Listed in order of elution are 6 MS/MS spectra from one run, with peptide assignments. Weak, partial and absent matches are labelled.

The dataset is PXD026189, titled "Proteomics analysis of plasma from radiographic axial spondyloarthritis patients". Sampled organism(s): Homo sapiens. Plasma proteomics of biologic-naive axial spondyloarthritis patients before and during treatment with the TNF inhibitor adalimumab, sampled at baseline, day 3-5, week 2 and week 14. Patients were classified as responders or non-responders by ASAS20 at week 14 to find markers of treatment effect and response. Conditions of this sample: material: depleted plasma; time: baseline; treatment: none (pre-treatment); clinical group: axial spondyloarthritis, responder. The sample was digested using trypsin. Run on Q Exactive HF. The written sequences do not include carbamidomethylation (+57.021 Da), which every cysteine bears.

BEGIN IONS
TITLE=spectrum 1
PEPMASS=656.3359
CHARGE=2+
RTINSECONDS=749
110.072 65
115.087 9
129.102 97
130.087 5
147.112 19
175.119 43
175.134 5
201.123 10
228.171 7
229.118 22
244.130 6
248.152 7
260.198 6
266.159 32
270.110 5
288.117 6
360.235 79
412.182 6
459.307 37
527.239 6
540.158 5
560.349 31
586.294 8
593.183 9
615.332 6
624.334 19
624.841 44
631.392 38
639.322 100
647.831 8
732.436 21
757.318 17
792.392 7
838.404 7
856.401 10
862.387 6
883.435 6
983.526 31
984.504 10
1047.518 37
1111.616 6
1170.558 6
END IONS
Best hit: EVVKVSMM(diox)QTK (0.20); alternatively EVVKVSM(diox)MQTK (0.15)
What each peak is (top candidate): y1-18 = 129.102; y1-17 = 130.087; y1 = 147.112; a2 = 201.123; b2 = 229.118; p-17^2 = 647.831; y6 = 757.318; y7 = 856.401

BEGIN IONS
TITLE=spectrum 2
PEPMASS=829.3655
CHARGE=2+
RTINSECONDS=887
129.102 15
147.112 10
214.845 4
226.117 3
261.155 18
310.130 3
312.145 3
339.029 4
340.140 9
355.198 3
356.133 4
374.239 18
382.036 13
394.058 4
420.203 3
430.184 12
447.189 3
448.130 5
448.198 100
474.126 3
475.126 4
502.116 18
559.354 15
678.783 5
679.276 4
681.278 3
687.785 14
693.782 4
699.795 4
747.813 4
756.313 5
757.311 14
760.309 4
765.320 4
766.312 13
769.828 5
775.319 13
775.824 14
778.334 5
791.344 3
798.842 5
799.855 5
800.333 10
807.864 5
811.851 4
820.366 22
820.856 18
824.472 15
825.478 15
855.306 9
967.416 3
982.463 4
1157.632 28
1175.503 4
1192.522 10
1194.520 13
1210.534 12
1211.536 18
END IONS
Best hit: FYHPEKEDGKLNK + an iron(III) ion in place of three protons (+52.911 Da) (site open) (0.90)
What each peak is: y1-18 = 129.102; y1 = 147.112; y2 = 261.155; y3 = 374.239; a3 = 420.203; b3-18 = 430.184; b3 = 448.198; y5 = 559.354; b12^2 = 756.313; p-18^2 = 820.366; p-17^2 = 820.856; b6 = 855.306; y10-18 = 1192.522; y10 = 1210.534

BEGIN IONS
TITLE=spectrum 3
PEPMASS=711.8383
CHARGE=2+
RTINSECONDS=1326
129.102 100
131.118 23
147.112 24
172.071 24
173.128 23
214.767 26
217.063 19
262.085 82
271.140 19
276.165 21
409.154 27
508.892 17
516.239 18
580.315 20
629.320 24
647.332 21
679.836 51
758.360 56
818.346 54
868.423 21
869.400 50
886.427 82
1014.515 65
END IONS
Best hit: M(ox)NFKQELN(-nh3)GNTK (0.35); alternatively M(ox)NFKQELNGN(-nh3)TK (0.35)
What each peak is (top candidate): y1-18 = 129.102; y1 = 147.112; int(GN) = 172.071; b2 = 262.085; b3 = 409.154; y5 = 516.239; y6 = 629.320; p-64^2 = 679.836; y7 = 758.360; y8-18 = 868.423; y8-17 = 869.400; y8 = 886.427; y9 = 1014.515

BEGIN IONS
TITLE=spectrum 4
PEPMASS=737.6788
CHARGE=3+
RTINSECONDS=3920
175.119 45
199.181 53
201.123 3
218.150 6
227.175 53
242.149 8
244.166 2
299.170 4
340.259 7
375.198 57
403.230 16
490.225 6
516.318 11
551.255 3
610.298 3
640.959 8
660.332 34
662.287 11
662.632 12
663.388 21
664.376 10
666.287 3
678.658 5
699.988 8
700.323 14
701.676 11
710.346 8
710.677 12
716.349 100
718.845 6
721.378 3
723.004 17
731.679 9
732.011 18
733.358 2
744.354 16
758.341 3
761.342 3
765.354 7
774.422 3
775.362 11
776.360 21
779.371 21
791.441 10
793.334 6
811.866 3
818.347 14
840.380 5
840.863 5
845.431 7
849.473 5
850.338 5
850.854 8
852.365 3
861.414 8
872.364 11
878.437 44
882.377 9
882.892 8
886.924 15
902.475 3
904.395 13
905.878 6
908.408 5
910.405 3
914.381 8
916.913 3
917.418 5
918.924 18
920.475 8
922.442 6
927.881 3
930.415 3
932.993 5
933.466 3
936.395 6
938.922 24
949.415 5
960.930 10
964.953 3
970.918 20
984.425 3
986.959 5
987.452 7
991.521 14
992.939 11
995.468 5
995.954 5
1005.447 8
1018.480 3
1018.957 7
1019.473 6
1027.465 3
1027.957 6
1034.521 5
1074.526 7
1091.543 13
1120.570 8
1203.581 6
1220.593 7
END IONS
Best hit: unknown

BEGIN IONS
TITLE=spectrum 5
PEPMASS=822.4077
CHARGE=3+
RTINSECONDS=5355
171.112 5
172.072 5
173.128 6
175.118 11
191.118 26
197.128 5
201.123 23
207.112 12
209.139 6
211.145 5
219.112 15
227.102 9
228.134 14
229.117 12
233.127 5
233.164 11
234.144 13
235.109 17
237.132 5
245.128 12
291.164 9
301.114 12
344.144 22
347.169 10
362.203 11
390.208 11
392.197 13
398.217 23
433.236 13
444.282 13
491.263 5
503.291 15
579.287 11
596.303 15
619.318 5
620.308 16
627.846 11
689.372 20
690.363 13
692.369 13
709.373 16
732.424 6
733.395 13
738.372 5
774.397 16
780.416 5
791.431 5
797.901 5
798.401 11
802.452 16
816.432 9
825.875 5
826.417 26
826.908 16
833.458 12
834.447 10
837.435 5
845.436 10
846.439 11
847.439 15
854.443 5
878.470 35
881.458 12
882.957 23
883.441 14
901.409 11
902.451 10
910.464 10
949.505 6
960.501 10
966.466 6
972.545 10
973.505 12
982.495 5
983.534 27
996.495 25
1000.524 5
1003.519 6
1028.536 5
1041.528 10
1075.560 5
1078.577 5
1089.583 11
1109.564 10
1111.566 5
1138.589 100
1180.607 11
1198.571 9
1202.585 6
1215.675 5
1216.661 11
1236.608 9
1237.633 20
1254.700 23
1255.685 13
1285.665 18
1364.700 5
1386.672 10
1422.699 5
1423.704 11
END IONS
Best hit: AFQPFFVELTM(ox)PYSVIRGEAF (0.99)
What each peak is: a2 = 191.118; b2 = 219.112; b3 = 347.169; int(PFF) = 392.197; int(PFFV) = 491.263; y5 = 579.287; int(PFFVE) = 620.308; y6 = 692.369; b6 = 738.372; y7 = 791.431; b7 = 837.435; y8 = 878.470; b8 = 966.466; y9 = 1041.528; y10 = 1138.589; b10 = 1180.607; y12 = 1386.672

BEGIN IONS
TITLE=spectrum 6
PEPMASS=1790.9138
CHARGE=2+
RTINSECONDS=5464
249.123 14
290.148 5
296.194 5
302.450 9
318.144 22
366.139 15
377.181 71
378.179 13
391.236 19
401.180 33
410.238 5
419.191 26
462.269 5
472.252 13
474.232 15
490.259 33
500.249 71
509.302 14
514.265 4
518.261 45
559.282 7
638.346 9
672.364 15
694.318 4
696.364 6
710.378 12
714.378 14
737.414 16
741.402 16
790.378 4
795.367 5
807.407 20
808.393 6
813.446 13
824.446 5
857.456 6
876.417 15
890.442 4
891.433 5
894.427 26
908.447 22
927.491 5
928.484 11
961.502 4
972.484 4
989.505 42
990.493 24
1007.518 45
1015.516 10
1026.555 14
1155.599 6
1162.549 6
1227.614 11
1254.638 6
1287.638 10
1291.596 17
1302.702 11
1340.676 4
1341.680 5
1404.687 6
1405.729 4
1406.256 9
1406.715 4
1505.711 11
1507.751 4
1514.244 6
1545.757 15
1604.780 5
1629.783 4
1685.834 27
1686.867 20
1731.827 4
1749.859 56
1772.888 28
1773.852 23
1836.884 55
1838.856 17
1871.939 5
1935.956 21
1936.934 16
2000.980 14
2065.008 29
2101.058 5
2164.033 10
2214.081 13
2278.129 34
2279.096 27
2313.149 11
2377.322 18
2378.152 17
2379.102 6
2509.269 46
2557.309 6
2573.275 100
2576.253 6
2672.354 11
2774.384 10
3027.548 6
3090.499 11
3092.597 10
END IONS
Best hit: TFQIPGYTVPVVNVEVSPFTIEM(ox)SAFGYVFPK as its M+1 isotope (0.98)
What each peak is: b2 = 249.123; int(VPV) = 296.194; int(PGY) = 318.144; b3 = 377.181; y3 = 391.236; int(PVVN) = 410.238; int(PGYT) = 419.191; a4 = 462.269; b4-18 = 472.252; b4 = 490.259; int(PVVNV) = 509.302; int(PGYTV) = 518.261; int(PVVNVE) = 638.346; y6 = 710.378; b7-17 = 790.378; b7 = 807.407; y7 = 857.456; b8-18 = 890.442; b8-17 = 891.433; b8 = 908.447; y8 = 928.484; b9-18 = 989.505; b9-17 = 990.493; b9 = 1007.518; y9 = 1015.516; y10 = 1162.549; y11 = 1291.596; b12 = 1302.702; y12-64 = 1340.676; y12-64 13C = 1341.680; y12 = 1404.687; y13 = 1505.711; y28^2 = 1545.757; y15-18 = 1731.827; y15 = 1749.859; y16-64 = 1772.888; y16 = 1836.884; y17-64 = 1871.939; y17 = 1935.956; y18-64 = 2000.980; y18 = 2065.008; y19 = 2164.033; y20 = 2278.129; y23 = 2573.275; y24 = 2672.354; b28 = 3090.499